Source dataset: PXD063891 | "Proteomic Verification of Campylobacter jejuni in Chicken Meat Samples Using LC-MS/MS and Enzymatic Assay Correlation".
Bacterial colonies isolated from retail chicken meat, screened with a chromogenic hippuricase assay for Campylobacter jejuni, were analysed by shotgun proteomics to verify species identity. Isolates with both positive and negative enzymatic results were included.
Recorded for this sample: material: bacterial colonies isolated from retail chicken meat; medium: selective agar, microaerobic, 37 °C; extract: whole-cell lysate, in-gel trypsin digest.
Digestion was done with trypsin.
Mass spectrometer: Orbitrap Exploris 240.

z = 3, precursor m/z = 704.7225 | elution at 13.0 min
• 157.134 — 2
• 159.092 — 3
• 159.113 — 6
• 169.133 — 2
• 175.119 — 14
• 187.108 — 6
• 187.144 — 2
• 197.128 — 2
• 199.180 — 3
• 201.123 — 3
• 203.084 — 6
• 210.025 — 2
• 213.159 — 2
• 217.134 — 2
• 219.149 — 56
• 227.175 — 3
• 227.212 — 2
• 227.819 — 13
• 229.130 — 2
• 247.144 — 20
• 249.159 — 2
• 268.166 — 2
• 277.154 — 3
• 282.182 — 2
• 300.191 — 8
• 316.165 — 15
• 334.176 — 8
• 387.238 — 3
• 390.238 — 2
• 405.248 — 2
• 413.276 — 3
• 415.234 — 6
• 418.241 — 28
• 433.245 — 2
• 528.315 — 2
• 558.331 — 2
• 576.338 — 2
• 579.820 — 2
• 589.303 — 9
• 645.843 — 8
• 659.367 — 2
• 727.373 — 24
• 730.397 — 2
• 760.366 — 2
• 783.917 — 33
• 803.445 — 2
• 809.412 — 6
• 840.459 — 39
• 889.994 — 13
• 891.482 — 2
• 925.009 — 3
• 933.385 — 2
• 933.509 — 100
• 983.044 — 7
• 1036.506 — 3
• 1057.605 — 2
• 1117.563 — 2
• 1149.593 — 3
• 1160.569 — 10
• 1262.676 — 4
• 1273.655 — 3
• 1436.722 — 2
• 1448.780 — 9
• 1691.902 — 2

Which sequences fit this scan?
1. FVSVILYLPRDLYDTAAR	99%

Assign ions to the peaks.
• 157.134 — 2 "?"
• 159.092 — 3 "?"
• 159.113 — 6 "int. VS-CO"
• 169.133 — 2 "?"
• 175.119 — 14 "y1"
• 187.108 — 6 "int. VS"
• 187.144 — 2 "?"
• 197.128 — 2 "?"
• 199.180 — 3 "int. IL-CO"
• 201.123 — 3 "?"
• 203.084 — 6 "?"
• 210.025 — 2 "?"
• 213.159 — 2 "int. VI"
• 217.134 — 2 "?"
• 219.149 — 56 "a2"
• 227.175 — 3 "int. IL"
• 227.212 — 2 "?"
• 227.819 — 13 "?"
• 229.130 — 2 "?"
• 247.144 — 20 "b2"
• 249.159 — 2 "int. LY-CO"
• 268.166 — 2 "?"
• 277.154 — 3 "int. LY"
• 282.182 — 2 "int. SVI-H2O"
• 300.191 — 8 "int. SVI"
• 316.165 — 15 "b3-H2O"
• 334.176 — 8 "b3"
• 387.238 — 3 "?"
• 390.238 — 2 "int. ILY"
• 405.248 — 2 "a4"
• 413.276 — 3 "int. SVIL"
• 415.234 — 6 "b4-H2O"
• 418.241 — 28 "y4"
• 433.245 — 2 "b4"
• 528.315 — 2 "b5-H2O"
• 558.331 — 2 "?"
• 576.338 — 2 "?"
• 579.820 — 2 "?"
• 589.303 — 9 "y10^2+"
• 645.843 — 8 "y11^2+"
• 659.367 — 2 "?"
• 727.373 — 24 "y12^2+"
• 730.397 — 2 "?"
• 760.366 — 2 "int. PRDLYD"
• 783.917 — 33 "y13^2+"
• 803.445 — 2 "?"
• 809.412 — 6 "y7"
• 840.459 — 39 "y14^2+"
• 889.994 — 13 "y15^2+"
• 891.482 — 2 "?"
• 925.009 — 3 "?"
• 933.385 — 2 "?"
• 933.509 — 100 "y16^2+"
• 983.044 — 7 "y17^2+"
• 1036.506 — 3 "?"
• 1057.605 — 2 "?"
• 1117.563 — 2 "?"
• 1149.593 — 3 "?"
• 1160.569 — 10 "y10-NH3"
• 1262.676 — 4 "?"
• 1273.655 — 3 "y11-NH3"
• 1436.722 — 2 "y12-NH3"
• 1448.780 — 9 "?"
• 1691.902 — 2 "?"

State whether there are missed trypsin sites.
The peptide has 1, after R10.

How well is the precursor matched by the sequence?
We calculate m/z 704.7211, so the error is +2.0 ppm.

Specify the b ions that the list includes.
b2, b3 and b4.

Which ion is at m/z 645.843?
The identity of the m/z 645.843 peak is y11^2+: the last 11 residues (LPRDLYDTAAR), charge 2+.